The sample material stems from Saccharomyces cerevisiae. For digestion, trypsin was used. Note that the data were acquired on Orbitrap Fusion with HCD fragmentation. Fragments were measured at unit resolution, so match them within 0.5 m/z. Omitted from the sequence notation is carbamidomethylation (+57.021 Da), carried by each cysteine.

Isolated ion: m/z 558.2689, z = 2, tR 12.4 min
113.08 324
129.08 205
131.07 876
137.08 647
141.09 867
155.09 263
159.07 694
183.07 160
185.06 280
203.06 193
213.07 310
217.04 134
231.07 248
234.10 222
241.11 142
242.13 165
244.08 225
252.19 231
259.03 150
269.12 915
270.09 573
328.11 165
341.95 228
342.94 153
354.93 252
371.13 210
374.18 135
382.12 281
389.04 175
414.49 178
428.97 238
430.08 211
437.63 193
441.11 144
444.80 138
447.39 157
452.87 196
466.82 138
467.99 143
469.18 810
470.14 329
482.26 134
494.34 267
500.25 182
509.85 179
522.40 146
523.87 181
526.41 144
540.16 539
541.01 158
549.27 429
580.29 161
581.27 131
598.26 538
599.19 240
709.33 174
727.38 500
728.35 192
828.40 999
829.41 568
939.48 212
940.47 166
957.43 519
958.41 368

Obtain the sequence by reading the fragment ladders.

The uncharged mass of the precursor at m/z 558.2689 (2+) is 1114.523 Da.

The y ladder begins at 19.018 (water plus a proton) and is read from the C-terminus:
y? 155.09: +136.07 = a gap, not read here
y? 269.12: +114.03 = N
y? 382.12: +113.00 = L/I
y? 469.18: +87.06 = S
y? 598.26: +129.08 = E
y? 727.38: +129.12 = E
y? 828.40: +101.02 = T
y? 957.43: +129.03 = E
MH+ minus the last y ion: 158.10 = a gap that may be A + S, or G + T (this step gives no order)

The b-ion series, read from the N-terminus, with a start of 1.007 (one proton):
b2 159.07: +158.06 = a gap that may be A + S, or G + T (this step gives no order)
b4 389.04: +229.97 = a gap that may be D + D, or E + T, or M + V (this step gives no order)

Reading, N- to C-terminus: {158.06}ETEESLN{136.07} (unresolved stretches are given as masses). Each L may be isoleucine.

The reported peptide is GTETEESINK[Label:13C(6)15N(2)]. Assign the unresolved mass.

158.06 = GT (calculated 158.069)
136.07 = K[Label:13C(6)15N(2)] (calculated 136.109)
Peptide mass: 1114.523 Da (calculated).

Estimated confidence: 0.99
Assignments: y1 at 155.09 | y2 at 269.12 | y3 at 382.12 | y4 at 469.18 | y5 at 598.26 | y6 at 727.38 | y7 at 828.40 | y8 at 957.43 | b2 at 159.07 | b4 at 389.04 | y1-18 at 137.08 | y5-18 at 580.29 | y6-18 at 709.33 | b2-18 at 141.09 | b4-18 at 371.13 | b5-18 at 500.25 | a2 at 131.07 | precursor-18^2 at 549.27 | y4 isotope at 470.14 | y5 isotope at 599.19 | y6 isotope at 728.35 | y7 isotope at 829.41 | y8 isotope at 958.41